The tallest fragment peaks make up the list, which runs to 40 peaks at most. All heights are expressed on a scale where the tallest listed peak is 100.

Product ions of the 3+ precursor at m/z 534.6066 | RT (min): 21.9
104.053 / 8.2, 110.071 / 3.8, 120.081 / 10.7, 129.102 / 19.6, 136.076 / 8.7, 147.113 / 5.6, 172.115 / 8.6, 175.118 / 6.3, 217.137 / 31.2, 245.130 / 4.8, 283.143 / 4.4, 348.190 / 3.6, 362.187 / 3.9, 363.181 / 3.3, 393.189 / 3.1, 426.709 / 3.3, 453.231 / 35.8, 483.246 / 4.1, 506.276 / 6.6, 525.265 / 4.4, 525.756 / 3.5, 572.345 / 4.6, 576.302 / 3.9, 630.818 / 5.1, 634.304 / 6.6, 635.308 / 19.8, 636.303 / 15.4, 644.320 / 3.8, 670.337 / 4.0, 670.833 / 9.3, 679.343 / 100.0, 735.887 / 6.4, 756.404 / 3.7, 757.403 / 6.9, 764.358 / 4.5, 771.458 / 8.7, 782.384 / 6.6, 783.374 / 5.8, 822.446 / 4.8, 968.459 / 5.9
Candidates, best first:
  MLPGRQHFELMSR, probability 0.99
Mods: none; Chemical formula: C69H112N22O18S2; Matched intensity: 65%; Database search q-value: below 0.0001; Species: Akkermansia muciniphila; Stretches of unproven order: G4-H7
Matched peaks: 175.118 y1 | 393.189 y3 | 506.276 y4 | 635.308 y5 | 782.384 y6 | 630.818 y10^2+ | 679.343 y11^2+ | 453.231 y11^3+ | 735.887 y12^2+ | 245.130 b2 | 670.833 b11^2+ | 670.337 y11-H2O^2+ | 217.137 a2 | 576.302 internal-PGRQH | 104.053 immonium M | 110.071 immonium H | 120.081 immonium F

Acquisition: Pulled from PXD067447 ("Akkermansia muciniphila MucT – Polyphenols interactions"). Material from Akkermansia muciniphila ATCC BAA-835 was analysed. The sample: strain: MucT (ATCC BAA-835); material: cells; medium: basal medium; treatment: vehicle control; time: 21 h. For digestion, trypsin was used. Acquisition details: instrument Orbitrap Exploris 480, fragmentation HCD.